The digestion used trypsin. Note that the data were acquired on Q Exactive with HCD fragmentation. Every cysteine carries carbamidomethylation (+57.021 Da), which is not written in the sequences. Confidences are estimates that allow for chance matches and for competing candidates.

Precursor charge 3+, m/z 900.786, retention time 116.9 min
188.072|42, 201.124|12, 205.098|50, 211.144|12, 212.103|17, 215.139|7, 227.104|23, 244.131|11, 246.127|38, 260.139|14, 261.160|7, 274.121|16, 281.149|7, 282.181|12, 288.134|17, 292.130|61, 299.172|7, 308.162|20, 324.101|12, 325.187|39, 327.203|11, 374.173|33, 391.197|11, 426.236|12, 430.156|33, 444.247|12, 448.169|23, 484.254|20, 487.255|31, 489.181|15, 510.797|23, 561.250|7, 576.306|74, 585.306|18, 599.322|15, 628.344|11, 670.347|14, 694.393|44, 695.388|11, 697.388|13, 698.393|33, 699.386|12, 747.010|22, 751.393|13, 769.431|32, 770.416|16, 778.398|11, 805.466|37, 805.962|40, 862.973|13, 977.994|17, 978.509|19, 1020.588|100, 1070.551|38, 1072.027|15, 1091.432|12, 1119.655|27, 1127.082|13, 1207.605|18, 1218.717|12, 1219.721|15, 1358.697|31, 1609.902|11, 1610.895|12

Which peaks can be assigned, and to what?
1020.588 = y9, 694.393 = y6, 805.962 = y14²⁺ M+1, 1070.551 = y19²⁺, 805.466 = y14²⁺, 430.156 = b3-H2O, 1119.655 = y10, 510.797 = y9²⁺, 448.169 = b3, 484.254 = y4, 288.134 = b2, 977.994 = y17²⁺, 1219.721 = y11 M+1, 260.139 = a2, 862.973 = y15²⁺, 1127.082 = y20²⁺, 1610.895 = y14 M+1, 1091.432 = b9, 1218.717 = y11, 327.203 = PTK internal, 1609.902 = y14, 299.172 = y5²⁺, 561.250 = b4

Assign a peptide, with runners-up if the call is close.
- WTCLGQDDDPFFVVPTKPLPPDR - 99%

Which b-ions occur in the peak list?
b2, b3, b4 and b9.

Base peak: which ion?
The signal at m/z 1020.588 is annotated y9: the last 9 residues (PTKPLPPDR), charge 1+.

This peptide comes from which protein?
Uncharacterized protein (NEMVEDRAFT_v1g208016, A7S7J3), residues 519 to 541 (shared; other genes: 3).